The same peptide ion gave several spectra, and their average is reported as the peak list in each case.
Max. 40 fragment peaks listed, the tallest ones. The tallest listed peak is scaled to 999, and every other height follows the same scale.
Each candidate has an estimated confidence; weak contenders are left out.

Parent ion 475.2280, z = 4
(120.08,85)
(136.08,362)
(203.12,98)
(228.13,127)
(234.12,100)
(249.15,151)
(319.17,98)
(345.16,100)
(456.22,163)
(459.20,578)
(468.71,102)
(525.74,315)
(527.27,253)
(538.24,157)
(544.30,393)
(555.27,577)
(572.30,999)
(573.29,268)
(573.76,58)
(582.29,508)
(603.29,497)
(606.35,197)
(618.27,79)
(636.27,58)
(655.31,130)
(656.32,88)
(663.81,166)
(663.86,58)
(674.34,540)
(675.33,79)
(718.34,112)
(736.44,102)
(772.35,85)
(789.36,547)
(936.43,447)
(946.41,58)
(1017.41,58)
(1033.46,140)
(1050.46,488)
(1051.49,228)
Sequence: MVNNIYLNFDAFHGDK (secure)
Chemical formula: C86H124N22O25S; Backbone bonds with an ion: 11 of 15; Order not shown by the fragments: M1-N3, G14-K16
Labelled peaks:
- 120.08: imm(F)
- 136.08: imm(Y)
- 203.12: a2+
- 319.17: y3+
- 345.16: b3+
- 456.22: y4+
- 459.20: b4+
- 468.71: y8++
- 525.74: y9++
- 544.30: a5+
- 555.27: b5-NH3+
- 572.30: b5+
- 573.29: y10-H2O++
- 573.76: y10-NH3++
- 582.29: y10++
- 603.29: y5+
- 655.31: y11-NH3++
- 656.32: y6-H2O+
- 663.81: y11++
- 674.34: y6+
- 675.33: y6+ M+1
- 718.34: b6-NH3+
- 772.35: y7-NH3+
- 789.36: y7+
- 936.43: y8+
- 1033.46: y9-NH3+
- 1050.46: y9+

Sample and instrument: The specimen is from Zea mays. Fragmentation by CID.